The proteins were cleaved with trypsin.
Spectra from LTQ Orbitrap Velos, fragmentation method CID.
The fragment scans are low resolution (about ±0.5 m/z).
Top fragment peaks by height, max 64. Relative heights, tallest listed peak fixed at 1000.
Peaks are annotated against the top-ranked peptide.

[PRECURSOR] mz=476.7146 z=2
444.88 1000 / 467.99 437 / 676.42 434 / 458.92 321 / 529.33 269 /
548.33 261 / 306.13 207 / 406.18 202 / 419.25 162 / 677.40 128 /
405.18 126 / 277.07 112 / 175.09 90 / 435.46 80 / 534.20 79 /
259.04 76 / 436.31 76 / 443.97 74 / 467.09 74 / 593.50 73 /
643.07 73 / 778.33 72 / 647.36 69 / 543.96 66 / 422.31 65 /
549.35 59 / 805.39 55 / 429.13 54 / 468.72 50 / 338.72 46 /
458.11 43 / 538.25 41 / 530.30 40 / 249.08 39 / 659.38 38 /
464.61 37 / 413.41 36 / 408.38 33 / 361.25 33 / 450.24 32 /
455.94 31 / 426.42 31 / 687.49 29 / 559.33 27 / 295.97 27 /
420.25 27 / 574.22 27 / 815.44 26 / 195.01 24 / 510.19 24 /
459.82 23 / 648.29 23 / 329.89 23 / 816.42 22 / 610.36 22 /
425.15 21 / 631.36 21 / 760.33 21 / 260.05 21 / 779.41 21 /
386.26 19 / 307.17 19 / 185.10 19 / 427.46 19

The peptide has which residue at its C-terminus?
Residue: arginine (R).

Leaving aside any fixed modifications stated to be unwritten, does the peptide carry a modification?
Yes, this peptide has oxidation on M1.

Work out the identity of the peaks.
175.09,y1 +R
306.13,y2 +M
419.25,y3 +L
548.33,y4 +E
676.42,y5 +Q
805.39,y6 +E
277.07,b2 +M[+15.9949]E
405.18,b3 +Q
534.20,b4 +E
647.36,b5 +L
778.33,b6 +M
659.38,y5-NH3
259.04,b2-H2O
760.33,b6-H2O
249.08,a2
467.99,precursor-H2O^2+
420.25,y3 13C
549.35,y4 13C
648.29,b5 13C
677.40,y5 13C
779.41,b6 13C

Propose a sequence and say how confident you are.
{"M[+15.9949]EQELMR": "99%"}

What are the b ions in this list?
b2, b3, b4, b5 and b6.

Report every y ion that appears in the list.
y1, y2, y3, y4, y5 and y6.

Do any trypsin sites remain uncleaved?
Missed sites: 0.